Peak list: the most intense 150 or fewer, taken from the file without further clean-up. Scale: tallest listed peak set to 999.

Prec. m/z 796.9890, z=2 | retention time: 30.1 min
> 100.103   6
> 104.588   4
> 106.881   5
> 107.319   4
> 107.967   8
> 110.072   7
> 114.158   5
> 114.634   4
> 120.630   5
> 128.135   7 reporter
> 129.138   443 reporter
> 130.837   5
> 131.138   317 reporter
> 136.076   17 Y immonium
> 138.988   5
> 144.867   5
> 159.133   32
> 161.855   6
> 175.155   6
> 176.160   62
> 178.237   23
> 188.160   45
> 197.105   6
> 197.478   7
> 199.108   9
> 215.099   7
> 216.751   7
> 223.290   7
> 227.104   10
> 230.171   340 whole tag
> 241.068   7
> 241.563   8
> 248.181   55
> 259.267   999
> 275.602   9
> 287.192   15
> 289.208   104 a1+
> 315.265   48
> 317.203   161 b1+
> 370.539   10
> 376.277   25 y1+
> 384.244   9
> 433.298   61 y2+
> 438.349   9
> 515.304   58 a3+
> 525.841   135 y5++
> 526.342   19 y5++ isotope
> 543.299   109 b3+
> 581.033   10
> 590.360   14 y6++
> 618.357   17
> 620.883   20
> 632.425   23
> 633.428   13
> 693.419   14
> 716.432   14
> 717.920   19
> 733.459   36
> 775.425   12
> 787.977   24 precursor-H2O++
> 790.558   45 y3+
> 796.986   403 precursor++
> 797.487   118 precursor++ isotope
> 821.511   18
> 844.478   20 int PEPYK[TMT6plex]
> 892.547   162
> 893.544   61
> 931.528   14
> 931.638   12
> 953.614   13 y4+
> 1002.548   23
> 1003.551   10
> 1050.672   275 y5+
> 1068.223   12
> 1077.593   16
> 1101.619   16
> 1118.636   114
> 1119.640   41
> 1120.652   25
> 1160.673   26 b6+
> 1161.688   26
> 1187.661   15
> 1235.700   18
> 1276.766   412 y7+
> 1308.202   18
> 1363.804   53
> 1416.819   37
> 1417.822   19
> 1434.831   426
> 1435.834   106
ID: [TMT6plex]-SPEPYK[TMT6plex]GK[TMT6plex] (probable, 90%)
Theoretical neutral mass: 1591.9542 Da
Matched intensity: 52%
Protein's organism: Bacillus subtilis
Precursor neutral mass: 1591.963 Da
Order not shown by the fragments: none

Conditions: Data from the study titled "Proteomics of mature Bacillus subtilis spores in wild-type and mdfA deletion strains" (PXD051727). The sample was obtained from Bacillus subtilis PY79. Sample conditions: strain: PY79; material: mature spores; extract: high pH reversed-phase peptide fraction; fraction: 5. Peptides were produced with trypsin as the protease. Mass spectrometer: Orbitrap Fusion.